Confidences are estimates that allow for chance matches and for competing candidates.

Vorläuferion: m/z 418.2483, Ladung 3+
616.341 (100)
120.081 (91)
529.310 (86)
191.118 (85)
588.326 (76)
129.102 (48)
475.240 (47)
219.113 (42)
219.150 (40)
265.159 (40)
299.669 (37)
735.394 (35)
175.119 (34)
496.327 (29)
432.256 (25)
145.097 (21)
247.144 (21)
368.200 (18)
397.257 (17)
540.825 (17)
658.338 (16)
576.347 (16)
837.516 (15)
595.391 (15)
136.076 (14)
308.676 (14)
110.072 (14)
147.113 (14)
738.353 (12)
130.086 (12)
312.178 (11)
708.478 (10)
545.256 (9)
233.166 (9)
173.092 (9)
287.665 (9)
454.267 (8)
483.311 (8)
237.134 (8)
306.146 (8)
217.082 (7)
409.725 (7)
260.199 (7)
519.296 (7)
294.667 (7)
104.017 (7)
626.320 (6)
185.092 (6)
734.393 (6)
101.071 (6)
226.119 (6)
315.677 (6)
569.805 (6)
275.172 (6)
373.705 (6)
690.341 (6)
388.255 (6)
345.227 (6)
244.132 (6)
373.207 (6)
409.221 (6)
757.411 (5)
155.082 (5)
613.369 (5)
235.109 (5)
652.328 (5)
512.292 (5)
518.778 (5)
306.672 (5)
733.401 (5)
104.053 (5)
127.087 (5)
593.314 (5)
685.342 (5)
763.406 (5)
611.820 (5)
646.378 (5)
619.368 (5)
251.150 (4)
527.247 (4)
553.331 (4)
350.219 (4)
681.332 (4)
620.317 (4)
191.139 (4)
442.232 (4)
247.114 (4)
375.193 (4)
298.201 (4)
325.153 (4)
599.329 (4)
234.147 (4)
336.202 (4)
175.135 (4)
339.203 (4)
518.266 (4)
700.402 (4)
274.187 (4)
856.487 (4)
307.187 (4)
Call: TADKELVVHIK
Conf.: high
Calculated monoisotopic mass: 1251.7187 Da
Precursor mass error: +3.5 ppm
Explained intensity: 21%
Bonds covered: 10 of 10
Protein match: Uncharacterized protein (Celly_1332, F0RHB8)
Location: 101-111
Neutral mass: 1251.723 Da
Order taken from the database: none
Peak annotations:
ion	m/z
y1	147.113
y2	260.199
y3	397.257
y4	496.327
y5	595.391
y5^2+	298.201
y6	708.478
y7	837.516
y8^2+	483.311
y9^2+	540.825
y10^2+	576.347
b2	173.092
b5	545.256
b6	658.338
b7	757.411
b8	856.487
y1-18	129.102
y1-17	130.086
b2-18	155.082
b5-18	527.247
a2	145.097
Imm-H	110.072

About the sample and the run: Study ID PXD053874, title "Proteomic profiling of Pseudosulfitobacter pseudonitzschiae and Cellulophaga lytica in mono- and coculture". Organisms in this study: Cellulophaga lytica and Pseudosulfitobacter pseudonitzschiae. Recorded for this sample: material: cells from agar colonies; medium: RMAR agar (1.2% agar). Protease used: trypsin. How were the spectra acquired? On Orbitrap Exploris 480, using HCD.